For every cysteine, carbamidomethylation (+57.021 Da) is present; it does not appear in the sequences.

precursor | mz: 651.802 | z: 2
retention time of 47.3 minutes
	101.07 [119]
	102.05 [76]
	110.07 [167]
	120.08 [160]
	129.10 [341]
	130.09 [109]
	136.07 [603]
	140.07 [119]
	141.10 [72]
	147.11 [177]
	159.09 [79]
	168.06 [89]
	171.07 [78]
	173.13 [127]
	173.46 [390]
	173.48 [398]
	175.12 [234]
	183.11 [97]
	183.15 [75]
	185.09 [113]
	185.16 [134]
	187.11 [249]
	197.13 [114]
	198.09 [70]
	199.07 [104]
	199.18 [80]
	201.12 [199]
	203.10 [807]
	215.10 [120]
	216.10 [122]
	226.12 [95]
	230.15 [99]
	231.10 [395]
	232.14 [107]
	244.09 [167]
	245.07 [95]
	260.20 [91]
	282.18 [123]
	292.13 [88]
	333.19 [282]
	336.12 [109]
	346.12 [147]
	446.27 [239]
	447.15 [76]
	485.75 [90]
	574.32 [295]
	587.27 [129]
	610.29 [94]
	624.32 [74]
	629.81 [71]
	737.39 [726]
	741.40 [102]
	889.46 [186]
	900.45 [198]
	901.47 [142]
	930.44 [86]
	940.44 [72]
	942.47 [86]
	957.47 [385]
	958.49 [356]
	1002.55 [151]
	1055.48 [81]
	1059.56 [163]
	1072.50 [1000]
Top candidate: TEDGYYQITGR
Confidence: very high, 99%
Chemical formula: C56H83N15O21
Monoisotopic mass: 1301.5888 Da
Intensity explained: 50%
From protein: Wings apart-like protein homolog (ROHU_036251, A0A498NCJ1)
Protein positions: 501-511
Observed mass: 1301.589 Da
Residues whose order the peaks leave open: T1-E2
Ion assignments: 175.12 (y1); 232.14 (y2); 333.19 (y3); 446.27 (y4); 574.32 (y5); 737.39 (y6); 900.45 (y7); 957.47 (y8); 1072.50 (y9); 231.10 (b2); 346.12 (b3); 940.44 (y8-NH3); 1055.48 (y9-NH3); 203.10 (a2); 245.07 (int. ED); 292.13 (int. YQ); 336.12 (int. DGY); 101.07 (immonium Q); 102.05 (immonium E); 136.07 (immonium Y)

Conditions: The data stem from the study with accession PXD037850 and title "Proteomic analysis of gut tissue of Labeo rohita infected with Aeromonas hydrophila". Material from Labeo rohita was analysed. SDS lysis, FASP trypsin digestion, C18 tip cleanup; 1 ug peptides on Easy-nLC 1200 with Orbitrap Fusion, 120 min gradient, DDA, label-free quantification. The sample: material: intestine tissue; treatment: vehicle (PBS injection); time: 48 hours post infection. Digested with trypsin. Instrument used: Orbitrap Fusion. Fragmentation used: HCD.